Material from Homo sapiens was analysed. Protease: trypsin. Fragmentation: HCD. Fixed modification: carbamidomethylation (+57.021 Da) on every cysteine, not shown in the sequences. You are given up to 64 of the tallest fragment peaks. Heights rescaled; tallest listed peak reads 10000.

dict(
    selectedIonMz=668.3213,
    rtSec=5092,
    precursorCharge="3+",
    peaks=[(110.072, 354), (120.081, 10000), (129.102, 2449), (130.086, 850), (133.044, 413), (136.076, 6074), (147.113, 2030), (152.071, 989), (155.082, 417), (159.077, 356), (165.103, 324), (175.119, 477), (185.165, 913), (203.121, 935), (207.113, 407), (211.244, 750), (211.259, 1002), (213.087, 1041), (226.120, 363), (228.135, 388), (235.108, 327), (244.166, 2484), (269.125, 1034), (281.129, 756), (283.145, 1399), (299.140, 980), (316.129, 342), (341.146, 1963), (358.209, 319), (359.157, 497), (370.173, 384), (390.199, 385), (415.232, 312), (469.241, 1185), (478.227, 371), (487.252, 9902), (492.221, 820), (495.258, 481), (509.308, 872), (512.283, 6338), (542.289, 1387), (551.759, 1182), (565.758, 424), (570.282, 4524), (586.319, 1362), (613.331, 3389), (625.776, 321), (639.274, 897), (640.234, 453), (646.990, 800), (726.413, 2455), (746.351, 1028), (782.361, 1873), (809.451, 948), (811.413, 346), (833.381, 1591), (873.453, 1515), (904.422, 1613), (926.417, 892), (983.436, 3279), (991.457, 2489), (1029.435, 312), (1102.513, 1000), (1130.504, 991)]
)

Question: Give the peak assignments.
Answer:
m/z 120.081: imm. F
m/z 512.283: y5
m/z 570.282: b5
m/z 613.331: y6
m/z 983.436: b10
m/z 244.166: y2
m/z 726.413: y7
m/z 129.102: y1-H2O
m/z 147.113: y1
m/z 782.361: b7
m/z 873.453: y8
m/z 542.289: a5
m/z 213.087: internal PD
m/z 269.125: internal PGN
m/z 1102.513: a11
m/z 1130.504: b11
m/z 809.451: y8-CH4SO
m/z 639.274: b12^2
m/z 926.417: b9
m/z 130.086: y1-NH3
m/z 492.221: b10^2
m/z 646.990: p-CH4SO^3
m/z 495.258: y5-NH3
m/z 565.758: b11^2
m/z 155.082: internal PG
m/z 133.044: imm. C(cam)
m/z 370.173: internal TPGN
m/z 358.209: y3
m/z 415.232: y4

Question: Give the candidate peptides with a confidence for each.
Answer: PRCGVPDSGGFM(ox)LTPGNPK
Assignment confidence: near certain
Lower-ranked matches: none found

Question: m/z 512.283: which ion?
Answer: The peak at m/z 512.283 comes from y5, that is, the last 5 residues (PGNPK), charge 1+.